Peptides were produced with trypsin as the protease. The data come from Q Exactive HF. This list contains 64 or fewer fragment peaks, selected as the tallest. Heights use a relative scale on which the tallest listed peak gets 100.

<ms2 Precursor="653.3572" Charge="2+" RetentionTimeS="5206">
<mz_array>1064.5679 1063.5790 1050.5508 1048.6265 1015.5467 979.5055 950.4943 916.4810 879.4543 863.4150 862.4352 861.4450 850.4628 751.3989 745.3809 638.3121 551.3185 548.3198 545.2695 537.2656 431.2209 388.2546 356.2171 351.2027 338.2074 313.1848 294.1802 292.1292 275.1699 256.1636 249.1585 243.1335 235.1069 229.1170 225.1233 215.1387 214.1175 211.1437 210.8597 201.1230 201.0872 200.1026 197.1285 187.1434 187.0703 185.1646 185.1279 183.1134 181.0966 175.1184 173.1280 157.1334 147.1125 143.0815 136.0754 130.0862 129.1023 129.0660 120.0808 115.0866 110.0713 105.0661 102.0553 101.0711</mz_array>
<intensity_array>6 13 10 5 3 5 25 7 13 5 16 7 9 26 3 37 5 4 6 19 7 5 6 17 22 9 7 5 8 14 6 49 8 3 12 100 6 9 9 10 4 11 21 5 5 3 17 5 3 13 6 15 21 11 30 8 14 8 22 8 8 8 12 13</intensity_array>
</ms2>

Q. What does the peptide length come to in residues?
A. Number of residues: 12.

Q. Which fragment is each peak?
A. 147.1125: y1 +K, 294.1802: y2 +F, 351.2027: y3 +G, 537.2656: y5 +GE, 638.3121: y6 +T, 751.3989: y7 +I, 879.4543: y8 +Q, 950.4943: y9 +A, 1063.5790: y10 +L, 243.1335: b2 +EI, 356.2171: b3 +L, 129.1023: y1-H2O, 130.0862: y1-NH3, 861.4450: y8-H2O, 862.4352: y8-NH3, 225.1233: b2-H2O, 338.2074: b3-H2O, 102.0553: a1, 215.1387: a2, 157.1334: internal LA-CO, 185.1279: internal LA, 187.0703: internal GE, 200.1026: internal AQ, 313.1848: internal LAQ, 101.0711: imm(Q), 120.0808: imm(F), 1064.5679: y10 iso1

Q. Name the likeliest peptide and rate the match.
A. EILAQITGEGFK
Probability correct: 99%

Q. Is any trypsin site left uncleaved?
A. The peptide contains none.

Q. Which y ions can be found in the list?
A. y1, y2, y3, y5, y6, y7, y8, y9 and y10.